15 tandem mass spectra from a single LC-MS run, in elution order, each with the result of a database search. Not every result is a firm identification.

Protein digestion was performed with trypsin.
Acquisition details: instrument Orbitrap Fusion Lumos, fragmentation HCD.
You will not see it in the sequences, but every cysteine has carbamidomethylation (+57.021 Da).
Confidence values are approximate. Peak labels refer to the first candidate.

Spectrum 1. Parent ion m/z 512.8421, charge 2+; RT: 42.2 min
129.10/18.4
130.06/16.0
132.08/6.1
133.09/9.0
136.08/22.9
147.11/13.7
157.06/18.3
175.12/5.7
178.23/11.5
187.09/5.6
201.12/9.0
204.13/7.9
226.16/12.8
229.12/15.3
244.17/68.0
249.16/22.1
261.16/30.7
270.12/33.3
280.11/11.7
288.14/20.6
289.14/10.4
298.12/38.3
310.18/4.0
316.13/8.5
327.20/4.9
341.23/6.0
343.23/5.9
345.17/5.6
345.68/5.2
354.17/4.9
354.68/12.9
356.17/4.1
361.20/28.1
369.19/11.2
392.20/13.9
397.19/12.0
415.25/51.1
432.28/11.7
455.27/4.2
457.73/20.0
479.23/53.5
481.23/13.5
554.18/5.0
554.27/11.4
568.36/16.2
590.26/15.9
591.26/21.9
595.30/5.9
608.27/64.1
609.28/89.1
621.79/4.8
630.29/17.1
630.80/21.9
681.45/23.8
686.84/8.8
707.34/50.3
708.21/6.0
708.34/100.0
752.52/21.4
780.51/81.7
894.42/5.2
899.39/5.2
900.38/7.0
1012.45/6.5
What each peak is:
147.11 → y1 +K
244.17 → y2 +P
343.23 → y3 +V
455.27 → b4
568.36 → b5 +I
681.45 → b6 +I
341.23 → b6^2
780.51 → b7 +V
129.10 → y1-H2O
226.16 → y2-H2O
752.52 → a7
Potential peptides: {"RVAQIIVPK at M+1": "near certain"}

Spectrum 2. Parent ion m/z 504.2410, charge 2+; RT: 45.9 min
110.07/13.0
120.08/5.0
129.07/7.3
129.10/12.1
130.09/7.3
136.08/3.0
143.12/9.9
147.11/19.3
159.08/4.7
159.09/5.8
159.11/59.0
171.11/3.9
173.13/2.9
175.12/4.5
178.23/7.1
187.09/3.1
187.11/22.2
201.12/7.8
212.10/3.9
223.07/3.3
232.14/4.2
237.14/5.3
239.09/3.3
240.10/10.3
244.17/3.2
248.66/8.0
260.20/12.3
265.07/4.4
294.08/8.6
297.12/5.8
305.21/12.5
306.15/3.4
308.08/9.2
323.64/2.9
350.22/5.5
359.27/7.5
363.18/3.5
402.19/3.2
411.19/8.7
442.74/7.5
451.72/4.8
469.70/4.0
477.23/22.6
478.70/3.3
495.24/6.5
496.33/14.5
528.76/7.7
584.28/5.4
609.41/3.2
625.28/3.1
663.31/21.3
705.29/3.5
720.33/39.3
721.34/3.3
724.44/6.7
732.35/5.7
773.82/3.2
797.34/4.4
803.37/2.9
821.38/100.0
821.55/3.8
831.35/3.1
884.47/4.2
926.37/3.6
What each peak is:
175.12 → y1 +R
232.14 → y2 +G
363.18 → y3 +M
477.23 → y4 +N
663.31 → y5 +W
720.33 → y6 +G
821.38 → y7 +T
411.19 → y7^2
187.11 → b2 +SV
323.64 → y5-NH3^2
803.37 → y7-H2O
402.19 → y7-H2O^2
451.72 → y8-H2O^2
159.11 → a2
495.24 → p-H2O^2
159.08 → int TG
173.13 → int VT-CO
201.12 → int VT
159.09 → immonium W
Potential peptides: {"SVTGWNMGR": "near certain"}

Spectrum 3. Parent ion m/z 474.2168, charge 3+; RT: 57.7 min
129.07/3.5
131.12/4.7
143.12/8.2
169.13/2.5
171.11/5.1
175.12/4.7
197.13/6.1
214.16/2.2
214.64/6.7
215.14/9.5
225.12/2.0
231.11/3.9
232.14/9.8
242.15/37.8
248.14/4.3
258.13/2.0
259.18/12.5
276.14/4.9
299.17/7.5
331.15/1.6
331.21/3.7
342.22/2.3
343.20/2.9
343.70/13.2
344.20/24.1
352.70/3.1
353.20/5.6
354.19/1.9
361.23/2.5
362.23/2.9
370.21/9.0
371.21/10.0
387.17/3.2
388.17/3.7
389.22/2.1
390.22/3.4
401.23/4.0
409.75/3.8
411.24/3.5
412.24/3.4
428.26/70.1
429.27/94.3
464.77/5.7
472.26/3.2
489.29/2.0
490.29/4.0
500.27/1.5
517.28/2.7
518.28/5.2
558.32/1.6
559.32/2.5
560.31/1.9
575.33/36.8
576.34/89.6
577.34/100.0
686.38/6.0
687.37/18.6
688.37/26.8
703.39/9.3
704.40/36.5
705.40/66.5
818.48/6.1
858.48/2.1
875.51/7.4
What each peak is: no assignments
Potential peptides: unidentified

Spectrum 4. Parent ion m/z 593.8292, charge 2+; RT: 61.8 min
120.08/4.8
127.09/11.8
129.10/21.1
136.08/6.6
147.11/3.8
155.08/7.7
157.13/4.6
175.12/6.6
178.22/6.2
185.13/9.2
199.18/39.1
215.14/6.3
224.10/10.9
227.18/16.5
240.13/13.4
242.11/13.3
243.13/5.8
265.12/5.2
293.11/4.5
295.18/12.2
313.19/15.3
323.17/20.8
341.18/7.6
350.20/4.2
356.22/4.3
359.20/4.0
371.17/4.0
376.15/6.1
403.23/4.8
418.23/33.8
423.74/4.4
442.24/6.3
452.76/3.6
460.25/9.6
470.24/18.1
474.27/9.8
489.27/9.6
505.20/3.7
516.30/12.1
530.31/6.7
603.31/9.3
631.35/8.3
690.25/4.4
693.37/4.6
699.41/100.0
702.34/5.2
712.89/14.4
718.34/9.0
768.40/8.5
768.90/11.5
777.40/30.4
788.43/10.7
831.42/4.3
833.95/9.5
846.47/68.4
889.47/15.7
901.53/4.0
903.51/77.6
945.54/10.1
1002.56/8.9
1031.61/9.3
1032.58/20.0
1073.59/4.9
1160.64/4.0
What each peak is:
175.12 → y1 +R
403.23 → y3 +DL
846.47 → y6 +RMR
423.74 → y6^2
945.54 → y7 +V
1032.58 → y8 +S
155.08 → b2 +[Delta:H(2)C(2)]-AG
242.11 → b3 +S
341.18 → b4 +V
224.10 → b3-H2O
323.17 → b4-H2O
127.09 → a2
313.19 → a4
Potential peptides: {"[Delta:H(2)C(2)]-AGSVRMRDLR": "very likely"}

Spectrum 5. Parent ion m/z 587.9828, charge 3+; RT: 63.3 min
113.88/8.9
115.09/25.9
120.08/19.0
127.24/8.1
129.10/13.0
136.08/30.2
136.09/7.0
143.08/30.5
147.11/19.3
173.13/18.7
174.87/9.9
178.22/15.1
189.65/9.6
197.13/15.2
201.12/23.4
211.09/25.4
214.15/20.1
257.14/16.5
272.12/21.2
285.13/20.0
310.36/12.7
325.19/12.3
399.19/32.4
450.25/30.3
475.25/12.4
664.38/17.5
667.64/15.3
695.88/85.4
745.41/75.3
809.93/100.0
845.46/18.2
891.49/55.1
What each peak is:
450.25 → y3 +FQR
664.38 → y5 +TL
695.88 → y12^2
745.41 → y13^2 +V
809.93 → y14^2 +E
845.46 → y15^2 +A
143.08 → b2 +AA
272.12 → b3 +E
115.09 → a2
173.13 → int SL-CO
201.12 → int SL
120.08 → immonium F
Potential peptides: {"AAEVGRPSLSETLFQR at M+1": "very likely"}

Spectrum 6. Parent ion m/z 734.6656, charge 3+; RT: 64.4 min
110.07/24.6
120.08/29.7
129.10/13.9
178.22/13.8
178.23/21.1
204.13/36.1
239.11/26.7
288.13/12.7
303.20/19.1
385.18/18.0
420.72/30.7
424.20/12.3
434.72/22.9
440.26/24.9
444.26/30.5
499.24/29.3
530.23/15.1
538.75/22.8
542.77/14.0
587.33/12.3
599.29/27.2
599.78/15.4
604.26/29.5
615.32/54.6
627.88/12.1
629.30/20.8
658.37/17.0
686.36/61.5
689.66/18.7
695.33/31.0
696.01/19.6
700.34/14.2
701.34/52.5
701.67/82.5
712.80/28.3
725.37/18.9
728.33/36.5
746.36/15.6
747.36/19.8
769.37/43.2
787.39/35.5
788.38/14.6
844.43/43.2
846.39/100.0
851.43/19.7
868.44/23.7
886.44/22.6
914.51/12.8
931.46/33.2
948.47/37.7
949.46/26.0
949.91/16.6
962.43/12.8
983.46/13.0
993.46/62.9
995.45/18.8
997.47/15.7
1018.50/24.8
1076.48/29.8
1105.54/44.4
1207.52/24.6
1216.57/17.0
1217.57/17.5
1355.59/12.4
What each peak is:
444.26 → y4
615.32 → y6 +GN
686.36 → y7 +A
846.39 → y8 +C
993.46 → y9 +F
599.29 → b5
746.36 → b6 +F
962.43 → b8 +SE
1076.48 → b9 +N
538.75 → b9^2
1207.52 → b10 +M
604.26 → b10^2
530.23 → b9-NH3^2
728.33 → p-NH3^3
120.08 → immonium F
747.36 → b6+i
Potential peptides: {"NRNDVFSENMFCAGNPATR at M+2": "near certain"}

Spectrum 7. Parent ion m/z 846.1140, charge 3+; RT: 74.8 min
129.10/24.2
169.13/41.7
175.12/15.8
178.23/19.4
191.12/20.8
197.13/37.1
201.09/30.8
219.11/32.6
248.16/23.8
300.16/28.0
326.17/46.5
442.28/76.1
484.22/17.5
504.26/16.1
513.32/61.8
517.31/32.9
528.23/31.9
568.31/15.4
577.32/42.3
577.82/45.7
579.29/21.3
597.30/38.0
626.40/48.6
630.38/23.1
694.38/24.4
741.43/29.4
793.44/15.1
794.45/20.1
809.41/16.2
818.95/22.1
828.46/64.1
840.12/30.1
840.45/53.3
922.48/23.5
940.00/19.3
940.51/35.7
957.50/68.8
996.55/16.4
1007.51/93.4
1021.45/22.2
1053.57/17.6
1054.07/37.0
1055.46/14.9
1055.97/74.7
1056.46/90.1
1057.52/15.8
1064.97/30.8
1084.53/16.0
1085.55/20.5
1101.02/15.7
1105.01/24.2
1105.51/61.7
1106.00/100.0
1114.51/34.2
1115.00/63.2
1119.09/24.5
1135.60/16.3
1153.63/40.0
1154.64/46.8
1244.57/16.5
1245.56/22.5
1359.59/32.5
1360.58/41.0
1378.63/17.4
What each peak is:
248.16 → y2 +TK
694.38 → y6
809.41 → y7 +N[Deamidated]
1007.51 → y9 +PT
504.26 → y9^2
1135.60 → y10 +K
568.31 → y10^2
818.95 → y15^2
940.00 → y17^2 +NK
996.55 → y18^2 +I
1053.57 → y19^2 +N
1119.09 → y20^2 +M
201.09 → b2 +EA
300.16 → b3 +V
129.10 → y1-H2O
840.12 → p-H2O^3
840.45 → p-NH3^3
940.51 → y17^2+i
1054.07 → y19^2+i
Potential peptides: {"EAVMNINKPGSLFKPTN[Deamidated]GFLETK": "near certain"}

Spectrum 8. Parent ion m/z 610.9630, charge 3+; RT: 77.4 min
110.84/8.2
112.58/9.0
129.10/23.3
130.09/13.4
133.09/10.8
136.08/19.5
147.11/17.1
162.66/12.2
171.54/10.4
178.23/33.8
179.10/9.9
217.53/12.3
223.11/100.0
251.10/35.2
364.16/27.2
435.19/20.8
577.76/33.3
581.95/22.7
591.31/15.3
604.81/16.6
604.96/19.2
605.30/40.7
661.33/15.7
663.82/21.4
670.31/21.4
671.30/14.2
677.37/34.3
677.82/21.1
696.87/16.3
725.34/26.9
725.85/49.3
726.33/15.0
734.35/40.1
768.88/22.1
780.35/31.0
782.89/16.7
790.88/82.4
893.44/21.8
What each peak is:
147.11 → y1 +K
364.16 → y3 +CG
677.37 → y6 +TVI
670.31 → y12^2
734.35 → y13^2 +Q
790.88 → y14^2 +I
581.95 → y15^3 +Y
251.10 → b2 +SY
129.10 → y1-H2O
130.09 → y1-NH3
661.33 → y12-H2O^2
725.34 → y13-H2O^2
725.85 → y13-NH3^2
223.11 → a2
604.96 → p-H2O^3
605.30 → p-NH3^3
136.08 → immonium Y
Potential peptides: {"SYIQLEPVADTVICGK with a potassium ion in place of a proton (+37.956 Da); the site is not settled": "toss-up"}

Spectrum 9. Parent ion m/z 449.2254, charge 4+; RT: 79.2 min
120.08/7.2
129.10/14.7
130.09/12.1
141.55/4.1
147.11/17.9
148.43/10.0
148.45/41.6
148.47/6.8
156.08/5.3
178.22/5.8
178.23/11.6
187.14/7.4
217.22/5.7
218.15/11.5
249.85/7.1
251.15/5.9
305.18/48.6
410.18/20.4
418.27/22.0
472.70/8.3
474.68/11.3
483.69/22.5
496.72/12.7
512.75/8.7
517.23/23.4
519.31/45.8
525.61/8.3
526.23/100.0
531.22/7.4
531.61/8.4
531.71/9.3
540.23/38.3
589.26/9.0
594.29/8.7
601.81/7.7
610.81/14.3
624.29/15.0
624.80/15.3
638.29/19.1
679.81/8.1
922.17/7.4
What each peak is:
147.11 → y1 +K
218.15 → y2 +A
305.18 → y3 +S
418.27 → y4 +L
519.31 → y5 +T
483.69 → b9^2
540.23 → b10^2 +I
638.29 → b12^2 +PV
129.10 → y1-H2O
130.09 → y1-NH3
474.68 → b9-H2O^2
531.22 → b10-H2O^2
679.81 → b13-H2O^2
251.15 → int HL
120.08 → immonium F
Potential peptides: {"DSFDHLVGGIPVTLSAK and a calcium ion in place of two protons (+37.947 Da), position not fixed by the fragments": "toss-up"}

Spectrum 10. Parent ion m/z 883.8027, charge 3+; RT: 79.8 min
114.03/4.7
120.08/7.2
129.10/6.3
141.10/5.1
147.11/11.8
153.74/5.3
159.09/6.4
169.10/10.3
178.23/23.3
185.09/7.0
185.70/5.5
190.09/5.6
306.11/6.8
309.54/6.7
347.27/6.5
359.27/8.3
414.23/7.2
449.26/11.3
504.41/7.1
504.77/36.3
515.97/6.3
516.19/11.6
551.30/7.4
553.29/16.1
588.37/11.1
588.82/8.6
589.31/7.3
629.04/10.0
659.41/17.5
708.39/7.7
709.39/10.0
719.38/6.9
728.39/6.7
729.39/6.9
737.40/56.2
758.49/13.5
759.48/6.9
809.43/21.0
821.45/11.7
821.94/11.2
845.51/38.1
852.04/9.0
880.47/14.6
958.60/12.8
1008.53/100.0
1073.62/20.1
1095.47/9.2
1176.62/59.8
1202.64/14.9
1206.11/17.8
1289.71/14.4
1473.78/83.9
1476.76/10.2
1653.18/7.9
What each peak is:
147.11 → y1 +K
359.27 → y3 +IV
588.37 → y5 +TQ
659.41 → y6 +A
758.49 → y7 +V
845.51 → y8 +S
958.60 → y9 +L
1073.62 → y10 +D
1202.64 → y11 +E
1289.71 → y12 +S
1473.78 → y14 +PS
737.40 → y14^2
821.45 → y16^2 +PA
708.39 → b6
809.43 → b7 +T
880.47 → b8 +A
1008.53 → b9 +Q
504.77 → b9^2
553.29 → b10^2 +P
1176.62 → b11 +A
588.82 → b11^2
129.10 → y1-H2O
728.39 → y14-H2O^2
141.10 → int PA-CO
169.10 → int PA
185.09 → int PS
414.23 → int LTAQ
516.19 → int PSSED
Potential peptides: {"CLLAHLTAQPAPSSEDLSVATQIVK": "near certain"}

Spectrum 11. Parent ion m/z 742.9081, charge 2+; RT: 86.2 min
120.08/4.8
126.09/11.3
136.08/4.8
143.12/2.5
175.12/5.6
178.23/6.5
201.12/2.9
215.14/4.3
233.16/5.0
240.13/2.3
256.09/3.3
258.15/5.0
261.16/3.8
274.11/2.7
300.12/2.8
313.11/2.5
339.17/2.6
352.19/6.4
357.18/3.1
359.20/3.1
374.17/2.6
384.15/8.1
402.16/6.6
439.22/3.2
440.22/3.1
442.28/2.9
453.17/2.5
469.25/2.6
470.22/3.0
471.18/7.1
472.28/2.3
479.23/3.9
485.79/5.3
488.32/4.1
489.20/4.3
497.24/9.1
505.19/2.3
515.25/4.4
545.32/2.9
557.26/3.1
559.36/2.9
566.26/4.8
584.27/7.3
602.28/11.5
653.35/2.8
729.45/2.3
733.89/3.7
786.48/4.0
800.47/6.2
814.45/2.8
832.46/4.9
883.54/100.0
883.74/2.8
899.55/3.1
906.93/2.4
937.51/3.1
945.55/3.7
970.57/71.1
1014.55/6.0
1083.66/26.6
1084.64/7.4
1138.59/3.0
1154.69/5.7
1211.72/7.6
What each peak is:
175.12 → y1 +R
488.32 → y4 +SLL
559.36 → y5 +A
729.45 → y7 +GL
786.48 → y8 +G
883.54 → y9 +P
442.28 → y9^2
970.57 → y10 +S
485.79 → y10^2
1083.66 → y11 +L
1154.69 → y12 +A
1211.72 → y13 +G
274.11 → b3 +GSE
402.16 → b5 +GA
515.25 → b6 +L
602.28 → b7 +S
256.09 → b3-H2O
313.11 → b4-H2O
384.15 → b5-H2O
497.24 → b6-H2O
584.27 → b7-H2O
374.17 → a5
733.89 → p-H2O^2
201.12 → int LS
Potential peptides: {"GSEGALSPGGLASLLR": "near certain"}

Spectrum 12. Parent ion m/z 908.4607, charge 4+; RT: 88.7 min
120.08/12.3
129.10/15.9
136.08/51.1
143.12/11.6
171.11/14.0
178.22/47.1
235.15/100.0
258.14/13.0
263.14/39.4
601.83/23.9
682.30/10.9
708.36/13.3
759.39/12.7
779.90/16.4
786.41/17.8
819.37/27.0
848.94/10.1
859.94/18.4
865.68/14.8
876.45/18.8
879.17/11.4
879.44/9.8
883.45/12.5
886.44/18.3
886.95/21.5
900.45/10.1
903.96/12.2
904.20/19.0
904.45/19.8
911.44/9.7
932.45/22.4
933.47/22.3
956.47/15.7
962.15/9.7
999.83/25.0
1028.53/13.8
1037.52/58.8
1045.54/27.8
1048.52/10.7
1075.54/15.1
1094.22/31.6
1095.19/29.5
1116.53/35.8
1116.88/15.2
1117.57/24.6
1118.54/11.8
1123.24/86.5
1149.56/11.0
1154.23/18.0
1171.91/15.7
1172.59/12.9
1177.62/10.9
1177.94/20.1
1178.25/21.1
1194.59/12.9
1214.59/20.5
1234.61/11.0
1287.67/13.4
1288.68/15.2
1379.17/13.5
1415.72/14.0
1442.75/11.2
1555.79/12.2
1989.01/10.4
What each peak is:
682.30 → y5
819.37 → y6 +H
932.45 → y7 +I
1045.54 → y8 +I
1287.67 → y10 +EI
1415.72 → y11 +Q
708.36 → y11^2
786.41 → y13^2 +GV
859.94 → y14^2 +F
933.47 → y15^2 +F
1149.56 → y19^2
999.83 → y25^3
1555.79 → y26^2 +L
1037.52 → y26^3
1094.22 → y28^3 +GI
1123.24 → y29^3 +S
883.45 → y30^4 +Y
263.14 → b2 +VY
956.47 → b17^2
129.10 → y1-H2O
258.14 → y2-H2O
779.90 → b14-H2O^2
235.15 → a2
903.96 → p-NH3^4
143.12 → int GI-CO
171.11 → int GI
120.08 → immonium F
136.08 → immonium Y
1288.68 → y10+i
Potential peptides: {"VYSGILNQSEIKEDTSFFGVQEIIIHDQYEK at M+1": "very likely"}

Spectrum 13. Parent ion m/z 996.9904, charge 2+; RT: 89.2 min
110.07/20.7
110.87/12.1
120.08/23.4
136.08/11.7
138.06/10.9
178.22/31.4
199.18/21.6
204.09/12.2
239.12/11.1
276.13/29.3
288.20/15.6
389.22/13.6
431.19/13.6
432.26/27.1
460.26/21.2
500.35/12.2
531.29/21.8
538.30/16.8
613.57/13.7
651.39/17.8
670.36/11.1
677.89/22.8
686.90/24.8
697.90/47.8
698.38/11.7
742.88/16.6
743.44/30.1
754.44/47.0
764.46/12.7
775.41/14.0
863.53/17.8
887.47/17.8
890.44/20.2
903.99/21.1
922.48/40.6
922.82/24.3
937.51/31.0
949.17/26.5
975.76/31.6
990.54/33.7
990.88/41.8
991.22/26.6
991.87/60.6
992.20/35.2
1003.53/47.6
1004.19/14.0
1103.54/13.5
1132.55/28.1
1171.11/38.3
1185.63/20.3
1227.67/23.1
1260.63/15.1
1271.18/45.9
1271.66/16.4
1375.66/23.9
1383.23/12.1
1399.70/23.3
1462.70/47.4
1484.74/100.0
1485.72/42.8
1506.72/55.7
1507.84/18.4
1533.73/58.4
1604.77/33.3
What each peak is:
288.20 → y2 +RL
500.35 → y4 +VL
775.41 → y6 +CD
890.44 → y7 +D
1003.53 → y8 +L
1132.55 → y9 +E
1260.63 → y10 +Q
1375.66 → y11 +D
1462.70 → y12 +S
1533.73 → y13 +A
1604.77 → y14 +A
276.13 → b3 +GAF
389.22 → b4 +L
460.26 → b5 +A
531.29 → b6 +A
1103.54 → b11
432.26 → a5
120.08 → immonium F
Potential peptides: {"GAFLAASDQELDCDVLRL": "near certain"}

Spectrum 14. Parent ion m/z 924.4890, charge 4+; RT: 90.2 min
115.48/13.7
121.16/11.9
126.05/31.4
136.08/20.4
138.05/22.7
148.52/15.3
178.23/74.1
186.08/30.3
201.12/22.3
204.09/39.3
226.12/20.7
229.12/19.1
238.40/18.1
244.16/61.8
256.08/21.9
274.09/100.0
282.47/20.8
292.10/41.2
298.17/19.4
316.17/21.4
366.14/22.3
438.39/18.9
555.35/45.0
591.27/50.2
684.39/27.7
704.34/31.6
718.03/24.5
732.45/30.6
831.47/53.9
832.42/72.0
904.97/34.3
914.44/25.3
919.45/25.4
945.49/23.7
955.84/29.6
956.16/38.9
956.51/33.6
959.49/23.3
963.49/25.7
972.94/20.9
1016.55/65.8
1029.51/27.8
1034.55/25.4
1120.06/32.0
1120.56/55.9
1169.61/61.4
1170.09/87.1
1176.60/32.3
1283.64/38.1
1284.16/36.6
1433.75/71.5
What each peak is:
244.16 → y2 +PK
555.35 → y5 +PTL
684.39 → y6 +E
831.47 → y7 +F
1016.55 → y9 +NA
1034.55 → b20^2
1120.06 → b23^2 +GGG
1169.61 → b24^2 +V
1283.64 → b26^2 +ID
226.12 → int AGP
1120.56 → b23^2+i
Potential peptides: {"LVQFQAPHLAGPHLGLESGN[Deamidated]GGGVIDLNAFEPTLPK": "likely"}

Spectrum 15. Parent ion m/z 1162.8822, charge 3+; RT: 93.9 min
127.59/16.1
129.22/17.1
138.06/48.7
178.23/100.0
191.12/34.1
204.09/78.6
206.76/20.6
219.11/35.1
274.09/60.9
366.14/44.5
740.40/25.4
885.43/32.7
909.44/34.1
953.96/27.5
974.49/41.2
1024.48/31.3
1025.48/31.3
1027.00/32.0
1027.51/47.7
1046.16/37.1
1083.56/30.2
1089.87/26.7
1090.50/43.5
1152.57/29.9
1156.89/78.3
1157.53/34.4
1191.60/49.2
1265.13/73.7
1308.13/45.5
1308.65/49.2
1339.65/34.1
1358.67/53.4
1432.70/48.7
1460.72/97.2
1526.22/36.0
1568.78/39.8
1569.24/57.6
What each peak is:
909.44 → y8
1024.48 → y9 +D
1152.57 → y10 +K
740.40 → y13^2 +LTI
1027.00 → y18^2
1083.56 → y19^2 +I
1191.60 → y21^2 +SQ[Deamidated]
1265.13 → y22^2 +F
1308.65 → y23^2 +S
1432.70 → y25^2 +FT
1569.24 → y28^2 +SEG
219.11 → b2 +AF
191.12 → a2
1156.89 → p-H2O^3
1025.48 → y9+i
1027.51 → y18^2+i
Potential peptides: {"AFMSEGFTSFSQ[Deamidated]IFHSSDLTIKDTFAEASQR": "toss-up"}